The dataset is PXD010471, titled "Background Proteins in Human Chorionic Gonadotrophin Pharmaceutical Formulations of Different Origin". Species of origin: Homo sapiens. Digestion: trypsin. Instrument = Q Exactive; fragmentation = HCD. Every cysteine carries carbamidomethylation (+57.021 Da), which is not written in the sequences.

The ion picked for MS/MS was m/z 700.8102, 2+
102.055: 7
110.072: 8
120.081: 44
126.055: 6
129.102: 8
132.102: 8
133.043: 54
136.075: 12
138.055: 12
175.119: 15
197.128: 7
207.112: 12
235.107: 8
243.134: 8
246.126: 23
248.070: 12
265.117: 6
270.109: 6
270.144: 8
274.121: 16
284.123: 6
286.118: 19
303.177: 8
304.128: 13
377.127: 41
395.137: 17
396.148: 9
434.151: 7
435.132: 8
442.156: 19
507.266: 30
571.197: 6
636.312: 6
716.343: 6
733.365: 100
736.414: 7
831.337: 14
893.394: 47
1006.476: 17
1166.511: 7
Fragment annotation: 175.119 y1 +R, 303.177 y3 +AG, 507.266 y5 +GF, 636.312 y6 +E, 733.365 y7 +P, 893.394 y8 +C, 1006.476 y9 +L, 1166.511 y10 +C, 235.107 b2 +FS, 395.137 b3 +C, 716.343 y7-NH3, 377.127 b3-H2O, 207.112 a2, 246.126 internal-CL-CO, 248.070 internal-SC, 274.121 internal-CL, 284.123 internal-PEG, 434.151 internal-CLC, 102.055 E immonium, 120.081 F immonium, 133.043 C(cam) immonium
Proposed peptide: FSCLCPEGFAGR
Estimated confidence: confident, 99%
Mods: only the fixed ones
Molecular formula: C60H89N17O18S2
Taxon: Homo sapiens
Neutral mass: 1399.606 Da
Residues whose order the peaks leave open: F1-S2, G8-F9, A10-G11